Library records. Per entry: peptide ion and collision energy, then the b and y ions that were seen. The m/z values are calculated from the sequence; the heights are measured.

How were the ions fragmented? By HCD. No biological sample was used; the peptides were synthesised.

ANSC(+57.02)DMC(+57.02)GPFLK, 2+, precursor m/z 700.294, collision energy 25
<peaks>
- 147.113: 49.0 "y1"
- 186.087: 58.0 "b2"
- 260.197: 26.0 "y2"
- 273.119: 37.0 "b3"
- 407.265: 4.0 "y3"
- 504.318: 25.0 "y4"
- 561.340: 61.0 "y5"
- 564.238: 15.0 "y9++"
- 607.754: 60.0 "y10++"
- 664.775: 17.0 "y11++"
- 721.370: 71.0 "y6"
- 852.411: 39.0 "y7"
- 967.438: 100.0 "y8"
- 1127.468: 48.0 "y9"
- 1214.500: 74.0 "y10"
</peaks>

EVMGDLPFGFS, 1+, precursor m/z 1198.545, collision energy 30
<peaks>
- 229.118: 9.0 "b2"
- 253.118: 2.0 "y2"
- 310.140: 2.0 "y3"
- 417.180: 9.0 "b4"
- 457.208: 9.0 "y4"
- 532.207: 12.0 "b5"
- 554.261: 100.0 "y5"
- 645.291: 8.0 "b6"
- 667.345: 11.0 "y6"
</peaks>

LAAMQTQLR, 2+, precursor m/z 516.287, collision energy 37
<peaks>
- 175.119: 24.0 "y1"
- 185.128: 92.0 "b2"
- 256.166: 38.0 "b3"
- 288.203: 9.0 "y2"
- 323.188: 1.0 "y5++"
- 388.708: 3.0 "y6++"
- 416.262: 12.0 "y3"
- 517.309: 51.0 "y4"
- 645.368: 78.0 "y5"
- 776.408: 53.0 "y6"
- 847.445: 100.0 "y7"
- 918.483: 45.0 "y8"
</peaks>